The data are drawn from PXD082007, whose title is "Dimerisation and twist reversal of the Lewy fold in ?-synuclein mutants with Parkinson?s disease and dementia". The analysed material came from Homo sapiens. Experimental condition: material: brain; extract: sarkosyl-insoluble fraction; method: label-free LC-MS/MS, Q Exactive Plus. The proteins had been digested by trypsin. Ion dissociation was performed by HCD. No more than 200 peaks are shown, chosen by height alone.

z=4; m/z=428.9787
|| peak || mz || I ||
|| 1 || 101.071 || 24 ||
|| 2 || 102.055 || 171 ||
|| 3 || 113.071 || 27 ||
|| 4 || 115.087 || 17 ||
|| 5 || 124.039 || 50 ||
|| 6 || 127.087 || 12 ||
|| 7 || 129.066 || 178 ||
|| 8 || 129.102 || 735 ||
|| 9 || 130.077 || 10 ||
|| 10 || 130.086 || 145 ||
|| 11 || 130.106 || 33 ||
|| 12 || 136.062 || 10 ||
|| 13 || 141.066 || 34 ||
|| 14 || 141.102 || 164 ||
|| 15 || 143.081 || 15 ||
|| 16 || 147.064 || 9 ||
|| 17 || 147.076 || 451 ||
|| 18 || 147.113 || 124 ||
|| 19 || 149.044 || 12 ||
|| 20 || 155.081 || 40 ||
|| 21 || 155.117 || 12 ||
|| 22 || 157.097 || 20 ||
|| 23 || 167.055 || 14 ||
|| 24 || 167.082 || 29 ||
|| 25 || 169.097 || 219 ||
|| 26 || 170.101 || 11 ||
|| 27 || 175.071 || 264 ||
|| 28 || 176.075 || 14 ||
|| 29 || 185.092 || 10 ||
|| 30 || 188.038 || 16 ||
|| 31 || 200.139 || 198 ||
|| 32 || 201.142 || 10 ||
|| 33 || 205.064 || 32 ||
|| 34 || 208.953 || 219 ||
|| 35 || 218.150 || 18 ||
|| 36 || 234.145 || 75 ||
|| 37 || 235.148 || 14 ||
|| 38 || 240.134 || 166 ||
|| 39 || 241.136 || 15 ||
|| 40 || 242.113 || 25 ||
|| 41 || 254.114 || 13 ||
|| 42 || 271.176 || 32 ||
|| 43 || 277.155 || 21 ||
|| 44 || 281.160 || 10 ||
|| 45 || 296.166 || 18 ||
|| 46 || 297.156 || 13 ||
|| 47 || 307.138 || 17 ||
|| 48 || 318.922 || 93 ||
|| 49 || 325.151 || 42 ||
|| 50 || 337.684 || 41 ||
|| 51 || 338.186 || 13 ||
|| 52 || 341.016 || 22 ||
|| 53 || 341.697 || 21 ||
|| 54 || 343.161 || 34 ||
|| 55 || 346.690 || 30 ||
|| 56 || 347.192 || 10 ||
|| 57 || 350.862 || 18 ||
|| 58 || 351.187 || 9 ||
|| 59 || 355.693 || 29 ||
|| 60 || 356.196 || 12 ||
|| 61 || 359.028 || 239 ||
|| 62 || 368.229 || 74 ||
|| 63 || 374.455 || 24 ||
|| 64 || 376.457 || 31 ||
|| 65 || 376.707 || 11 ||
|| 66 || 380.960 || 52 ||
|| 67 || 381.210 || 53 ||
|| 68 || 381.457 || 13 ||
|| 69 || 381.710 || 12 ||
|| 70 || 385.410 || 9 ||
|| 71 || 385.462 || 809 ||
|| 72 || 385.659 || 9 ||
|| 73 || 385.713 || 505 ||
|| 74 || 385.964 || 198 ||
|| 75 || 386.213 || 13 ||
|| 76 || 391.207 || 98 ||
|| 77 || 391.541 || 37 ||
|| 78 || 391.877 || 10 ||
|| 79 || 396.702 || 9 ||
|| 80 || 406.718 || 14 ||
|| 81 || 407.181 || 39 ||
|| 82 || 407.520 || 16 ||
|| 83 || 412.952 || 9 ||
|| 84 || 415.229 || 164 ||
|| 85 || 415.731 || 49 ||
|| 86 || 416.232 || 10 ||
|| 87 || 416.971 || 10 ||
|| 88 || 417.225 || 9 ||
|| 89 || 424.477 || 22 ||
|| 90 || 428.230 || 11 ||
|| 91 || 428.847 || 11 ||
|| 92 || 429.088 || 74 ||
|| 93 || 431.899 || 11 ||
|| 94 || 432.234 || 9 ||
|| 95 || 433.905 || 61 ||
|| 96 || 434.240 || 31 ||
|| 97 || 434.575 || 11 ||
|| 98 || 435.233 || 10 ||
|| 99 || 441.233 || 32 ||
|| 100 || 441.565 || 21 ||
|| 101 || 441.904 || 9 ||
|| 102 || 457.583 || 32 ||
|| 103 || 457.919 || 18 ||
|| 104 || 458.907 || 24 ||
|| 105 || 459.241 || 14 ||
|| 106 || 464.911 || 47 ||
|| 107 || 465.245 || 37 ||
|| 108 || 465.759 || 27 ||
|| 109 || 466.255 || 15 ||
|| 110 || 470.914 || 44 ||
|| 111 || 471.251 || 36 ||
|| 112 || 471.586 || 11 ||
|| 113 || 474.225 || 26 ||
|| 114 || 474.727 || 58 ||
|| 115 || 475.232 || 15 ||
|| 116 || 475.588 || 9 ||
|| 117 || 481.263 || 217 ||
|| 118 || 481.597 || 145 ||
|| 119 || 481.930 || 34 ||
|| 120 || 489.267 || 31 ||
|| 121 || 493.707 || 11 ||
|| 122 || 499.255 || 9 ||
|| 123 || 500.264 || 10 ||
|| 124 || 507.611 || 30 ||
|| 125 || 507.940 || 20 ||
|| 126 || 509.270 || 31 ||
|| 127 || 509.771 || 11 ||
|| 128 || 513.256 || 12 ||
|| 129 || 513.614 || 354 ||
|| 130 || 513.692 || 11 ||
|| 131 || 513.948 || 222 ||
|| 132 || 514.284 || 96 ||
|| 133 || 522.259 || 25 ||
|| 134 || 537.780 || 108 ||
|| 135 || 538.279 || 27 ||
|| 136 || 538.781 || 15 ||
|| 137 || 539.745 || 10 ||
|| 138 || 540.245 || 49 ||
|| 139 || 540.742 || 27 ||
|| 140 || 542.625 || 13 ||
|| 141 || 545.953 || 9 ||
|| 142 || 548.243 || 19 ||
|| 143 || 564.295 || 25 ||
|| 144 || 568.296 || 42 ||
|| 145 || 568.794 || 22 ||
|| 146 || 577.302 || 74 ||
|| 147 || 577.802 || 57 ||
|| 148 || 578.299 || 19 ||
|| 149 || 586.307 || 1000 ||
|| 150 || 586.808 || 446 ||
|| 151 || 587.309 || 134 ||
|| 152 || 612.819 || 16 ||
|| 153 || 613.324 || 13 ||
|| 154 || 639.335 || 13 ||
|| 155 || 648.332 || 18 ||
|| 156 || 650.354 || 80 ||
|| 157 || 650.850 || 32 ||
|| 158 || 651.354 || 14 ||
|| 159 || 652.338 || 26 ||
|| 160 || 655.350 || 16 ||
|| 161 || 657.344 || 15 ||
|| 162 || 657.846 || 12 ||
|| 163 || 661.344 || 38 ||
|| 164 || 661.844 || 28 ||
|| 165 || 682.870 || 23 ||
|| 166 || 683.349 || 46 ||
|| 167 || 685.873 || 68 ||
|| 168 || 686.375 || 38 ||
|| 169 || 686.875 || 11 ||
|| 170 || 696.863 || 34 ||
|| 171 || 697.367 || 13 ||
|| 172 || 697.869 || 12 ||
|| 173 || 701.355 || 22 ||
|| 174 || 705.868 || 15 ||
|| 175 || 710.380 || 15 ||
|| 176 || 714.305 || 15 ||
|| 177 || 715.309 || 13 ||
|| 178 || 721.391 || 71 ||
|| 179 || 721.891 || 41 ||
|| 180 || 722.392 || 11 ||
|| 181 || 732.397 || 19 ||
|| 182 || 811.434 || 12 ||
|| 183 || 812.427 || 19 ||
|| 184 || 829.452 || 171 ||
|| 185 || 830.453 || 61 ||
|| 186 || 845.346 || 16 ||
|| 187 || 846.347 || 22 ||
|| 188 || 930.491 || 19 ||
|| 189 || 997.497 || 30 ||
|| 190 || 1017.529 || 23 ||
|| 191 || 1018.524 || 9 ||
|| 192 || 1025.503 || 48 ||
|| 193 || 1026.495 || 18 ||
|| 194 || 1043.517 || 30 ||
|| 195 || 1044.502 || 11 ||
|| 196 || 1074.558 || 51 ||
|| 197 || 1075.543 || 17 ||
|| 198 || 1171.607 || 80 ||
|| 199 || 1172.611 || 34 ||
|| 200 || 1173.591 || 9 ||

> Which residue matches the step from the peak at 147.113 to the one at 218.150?
The difference is 71.037, which corresponds to alanine (A), residue mass 71.037.

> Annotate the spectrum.
147.113 y1 +K | 218.150 y2 +A | 489.267 y5 +PSS | 732.397 y7 +SR | 829.452 y8 +P | 415.229 y8 2+ | 277.155 y8 3+ | 930.491 y9 +T | 1017.529 y10 +S | 509.270 y10 2+ | 1074.558 y11 +G | 537.780 y11 2+ | 1171.607 y12 +P | 586.307 y12 2+ | 391.207 y12 3+ | 650.354 y13 2+ +K | 433.905 y13 3+ | 685.873 y14 2+ +A | 457.583 y14 3+ | 721.391 y15 2+ +A | 481.263 y15 3+ | 513.614 y16 3+ +P | 385.462 y16 4+ | 542.625 y17 3+ +S | 175.071 b2 +SS | 343.161 b4 +PA | 612.819 b13 2+ | 661.344 b14 2+ +P | 441.233 b14 3+ | 499.255 b16 3+ +SS | 129.102 y1-H2O | 130.086 y1-NH3 | 200.139 y2-H2O | 811.434 y8-H2O | 812.427 y8-NH3 | 406.718 y8-NH3 2+ | 500.264 y10-H2O 2+ | 577.302 y12-H2O 2+ | 254.114 b3-H2O | 325.151 b4-H2O | 652.338 b14-H2O 2+ | 147.076 a2 | 424.477 precursor-H2O 4+ | 115.087 internal AA-CO | 127.087 internal PG-CO | 141.102 internal PA-CO | 143.081 internal AA | 155.081 internal PG | 157.097 internal SP-CO | 167.082 internal SP-H2O | 169.097 internal PA | 185.092 internal SP | 240.134 internal PAA | 242.113 internal PGS | 271.176 internal AAK | 368.229 internal PAAK | 130.106 y1-H2O isotope | 170.101 internal PA isotope | 176.075 b2 isotope | 201.142 y2-H2O isotope | 241.136 internal PAA isotope | 385.713 y16 4+ isotope | 385.964 y16 4+ 2nd isotope | 386.213 y16 4+ 3rd isotope | 391.541 y12 3+ isotope | 391.877 y12 3+ 2nd isotope | 415.731 y8 2+ isotope | 416.232 y8 2+ 2nd isotope | 434.240 y13 3+ isotope | 434.575 y13 3+ 2nd isotope | 441.565 b14 3+ isotope | 441.904 b14 3+ 2nd isotope | 457.919 y14 3+ isotope | 481.597 y15 3+ isotope | 481.930 y15 3+ 2nd isotope | 509.771 y10 2+ isotope | 513.948 y16 3+ isotope | 514.284 y16 3+ 2nd isotope | 538.279 y11 2+ isotope | 538.781 y11 2+ 2nd isotope | 577.802 y12-H2O 2+ isotope | 578.299 y12-H2O 2+ 2nd isotope | 586.808 y12 2+ isotope | 587.309 y12 2+ 2nd isotope | 613.324 b13 2+ isotope | 650.850 y13 2+ isotope | 651.354 y13 2+ 2nd isotope | 661.844 b14 2+ isotope | 686.375 y14 2+ isotope | 686.875 y14 2+ 2nd isotope | 721.891 y15 2+ isotope | 722.392 y15 2+ 2nd isotope | 830.453 y8 isotope | 1172.611 y12 isotope

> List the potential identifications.
SSPAAKPGSTPSRPSSAK 0.99